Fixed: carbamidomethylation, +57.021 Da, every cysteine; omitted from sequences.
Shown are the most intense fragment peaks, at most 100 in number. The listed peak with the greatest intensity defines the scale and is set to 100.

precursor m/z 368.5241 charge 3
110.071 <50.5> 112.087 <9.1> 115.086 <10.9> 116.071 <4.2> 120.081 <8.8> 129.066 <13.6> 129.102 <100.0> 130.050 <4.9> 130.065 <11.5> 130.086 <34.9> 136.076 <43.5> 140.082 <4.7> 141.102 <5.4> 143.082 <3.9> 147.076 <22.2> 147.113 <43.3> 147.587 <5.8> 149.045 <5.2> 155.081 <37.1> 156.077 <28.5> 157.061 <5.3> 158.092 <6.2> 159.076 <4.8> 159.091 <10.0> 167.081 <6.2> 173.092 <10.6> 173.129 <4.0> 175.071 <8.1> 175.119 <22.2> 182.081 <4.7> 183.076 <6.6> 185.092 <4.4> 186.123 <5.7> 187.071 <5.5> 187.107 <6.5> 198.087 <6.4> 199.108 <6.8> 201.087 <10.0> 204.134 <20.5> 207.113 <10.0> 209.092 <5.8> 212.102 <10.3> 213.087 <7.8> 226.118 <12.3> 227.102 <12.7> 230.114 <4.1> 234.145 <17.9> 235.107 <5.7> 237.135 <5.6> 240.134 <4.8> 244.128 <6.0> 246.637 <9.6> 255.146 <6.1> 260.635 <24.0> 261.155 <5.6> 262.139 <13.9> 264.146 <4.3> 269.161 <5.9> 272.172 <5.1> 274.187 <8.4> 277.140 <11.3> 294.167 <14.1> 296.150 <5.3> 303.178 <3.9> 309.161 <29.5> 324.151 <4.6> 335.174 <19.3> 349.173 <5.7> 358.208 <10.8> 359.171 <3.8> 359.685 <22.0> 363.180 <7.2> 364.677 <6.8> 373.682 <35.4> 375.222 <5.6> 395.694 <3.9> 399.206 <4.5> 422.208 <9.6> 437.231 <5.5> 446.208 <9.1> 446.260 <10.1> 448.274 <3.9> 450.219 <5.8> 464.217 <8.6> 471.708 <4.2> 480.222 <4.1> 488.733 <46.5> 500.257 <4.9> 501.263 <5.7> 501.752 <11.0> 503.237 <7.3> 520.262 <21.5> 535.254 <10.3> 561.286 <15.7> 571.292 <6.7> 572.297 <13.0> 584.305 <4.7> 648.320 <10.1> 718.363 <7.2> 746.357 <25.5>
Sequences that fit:
  HRPEPEPNK	0.99
Mods: none
Cleavages seen: 6 of 8
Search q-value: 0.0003
Observed mass: 1102.550 Da
Cleavage: one end was not made by the enzyme
Residues the ladder does not order: H1-R2, P3-E4
Fragment matches: 147.113: y1+, 261.155: y2+, 358.208: y3+, 244.128: y4++, 584.305: y5+, 294.167: b2+, 147.587: b2++, 520.262: b4+, 260.635: b4++, 309.161: b5++, 746.357: b6+, 373.682: b6++, 422.208: b7++, 129.102: y1-H2O+, 130.086: y1-NH3+, 277.140: b2-NH3+, 187.107: b3-H2O++, 503.237: b4-NH3+, 364.677: b6-H2O++, 718.363: a6+, 110.071: H immonium, 112.087: R-NH3 immonium

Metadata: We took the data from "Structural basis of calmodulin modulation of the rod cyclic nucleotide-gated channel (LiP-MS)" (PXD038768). Species sampled: Bos taurus. Limited proteolysis coupled to mass spectrometry (LiP-MS) was used to map structural changes in the rod cyclic nucleotide-gated channel when it binds calmodulin, directly in native bovine rod outer segment membranes. Membrane suspensions were incubated with increasing amounts of calmodulin (0-3 ug) and briefly digested with proteinase K (LiP), or mock-treated with water as trypsin-only controls, in quadruplicates. Experimental condition: material: rod outer segment membranes. The protein sample was treated with trypsin for digestion. Acquisition: HCD on Orbitrap Exploris 480.